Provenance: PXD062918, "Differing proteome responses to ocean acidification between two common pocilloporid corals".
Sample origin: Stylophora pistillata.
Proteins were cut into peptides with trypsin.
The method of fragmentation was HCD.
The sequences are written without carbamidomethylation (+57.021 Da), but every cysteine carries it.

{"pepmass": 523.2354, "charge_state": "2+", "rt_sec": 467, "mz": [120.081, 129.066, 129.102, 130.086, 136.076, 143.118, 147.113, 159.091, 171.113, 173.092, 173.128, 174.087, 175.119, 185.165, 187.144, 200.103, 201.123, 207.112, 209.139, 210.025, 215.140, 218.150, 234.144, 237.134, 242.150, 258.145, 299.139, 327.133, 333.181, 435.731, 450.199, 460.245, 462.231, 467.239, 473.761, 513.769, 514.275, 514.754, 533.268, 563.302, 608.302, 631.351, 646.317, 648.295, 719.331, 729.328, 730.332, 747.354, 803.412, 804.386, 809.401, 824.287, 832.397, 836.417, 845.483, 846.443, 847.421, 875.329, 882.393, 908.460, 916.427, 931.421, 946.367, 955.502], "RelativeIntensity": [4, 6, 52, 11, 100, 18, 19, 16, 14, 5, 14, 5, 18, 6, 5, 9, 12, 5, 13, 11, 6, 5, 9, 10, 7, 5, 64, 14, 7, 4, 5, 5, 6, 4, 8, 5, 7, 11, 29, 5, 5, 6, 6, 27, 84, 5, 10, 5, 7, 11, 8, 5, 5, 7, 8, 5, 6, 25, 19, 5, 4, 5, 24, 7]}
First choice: YYADAEASR
Conf.: high
Formula: C45H64N12O17
Calculated monoisotopic mass: 1044.4512 Da
Precursor mass error: +4.8 ppm
Bond coverage: 6 of 8
Taxon: Stylophora pistillata
Precursor neutral mass: 1044.456 Da
Order not fixed by the main ion series: E6-S8
Explained peaks: [(175.119, "y1+"), (462.231, "y4+"), (533.268, "y5+"), (648.295, "y6+"), (719.331, "y7+"), (882.393, "y8+"), (327.133, "b2+"), (299.139, "a2+"), (136.076, "Imm-Y")]